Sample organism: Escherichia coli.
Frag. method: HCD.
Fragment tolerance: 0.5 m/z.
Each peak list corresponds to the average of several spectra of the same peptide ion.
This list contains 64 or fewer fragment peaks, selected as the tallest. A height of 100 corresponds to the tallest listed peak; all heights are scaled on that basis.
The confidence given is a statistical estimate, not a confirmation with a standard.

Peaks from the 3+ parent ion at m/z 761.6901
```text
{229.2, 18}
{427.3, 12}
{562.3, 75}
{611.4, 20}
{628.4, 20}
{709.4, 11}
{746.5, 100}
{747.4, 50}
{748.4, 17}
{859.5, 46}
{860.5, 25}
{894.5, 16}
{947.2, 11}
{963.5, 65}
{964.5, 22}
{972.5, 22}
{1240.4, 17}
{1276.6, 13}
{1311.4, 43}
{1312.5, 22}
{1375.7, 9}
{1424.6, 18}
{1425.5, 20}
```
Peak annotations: 229.2 -> b2 | 562.3 -> y6 | 746.5 -> y8 | 747.4 -> y8 13C | 859.5 -> y9 | 860.5 -> y9 13C | 972.5 -> y10 | 1240.4 -> b11 | 1311.4 -> b12 | 1312.5 -> b12 13C | 1424.6 -> b13 | 1425.5 -> b13 13C
Leading candidate: LN[Deamidated]GDNGEYTC[Carbamidomethyl]DALIIATGASAR, toss-up, 50% or LNGDN[Deamidated]GEYTC[Carbamidomethyl]DALIIATGASAR, long shot, 35%
From protein: Thioredoxin reductase (trxB, P0A9P4); Location: 97-118